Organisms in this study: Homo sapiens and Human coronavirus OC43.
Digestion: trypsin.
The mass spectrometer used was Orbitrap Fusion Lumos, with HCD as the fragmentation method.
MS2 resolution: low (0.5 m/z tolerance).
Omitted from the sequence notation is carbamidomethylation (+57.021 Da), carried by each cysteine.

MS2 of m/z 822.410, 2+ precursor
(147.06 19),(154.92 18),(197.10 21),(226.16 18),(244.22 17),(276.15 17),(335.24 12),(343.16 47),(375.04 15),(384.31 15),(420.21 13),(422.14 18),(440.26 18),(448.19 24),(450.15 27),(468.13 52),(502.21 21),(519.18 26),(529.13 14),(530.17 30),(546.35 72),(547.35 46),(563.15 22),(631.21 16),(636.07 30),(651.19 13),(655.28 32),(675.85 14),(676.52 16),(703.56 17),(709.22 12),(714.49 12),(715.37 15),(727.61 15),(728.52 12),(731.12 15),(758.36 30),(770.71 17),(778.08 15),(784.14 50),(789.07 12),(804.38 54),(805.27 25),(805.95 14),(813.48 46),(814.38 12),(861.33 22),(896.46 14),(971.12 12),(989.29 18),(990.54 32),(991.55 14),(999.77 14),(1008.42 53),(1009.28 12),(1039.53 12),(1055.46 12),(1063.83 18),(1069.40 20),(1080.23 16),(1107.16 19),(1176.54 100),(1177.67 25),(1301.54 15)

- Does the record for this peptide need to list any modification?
  No, none to report.

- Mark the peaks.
  m/z 147.06: y1
m/z 343.16: y3
m/z 450.15: b4-H2O
m/z 468.13: b4
m/z 636.07: b6
m/z 651.19: b12^2
m/z 655.28: y6
m/z 813.48: parent-H2O^2
m/z 861.33: b8
m/z 989.29: b9
m/z 1008.42: y9
m/z 1009.28: y9+i
m/z 1069.40: b10-NH3
m/z 1176.54: y11
m/z 1177.67: y11+i
m/z 1301.54: b12

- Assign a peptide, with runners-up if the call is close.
  ENSHPAPQQPSQPVK (99%)

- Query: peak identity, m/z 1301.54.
  m/z 1301.54 is due to b12, that is, the first 12 residues (ENSHPAPQQPSQ), charge 1+.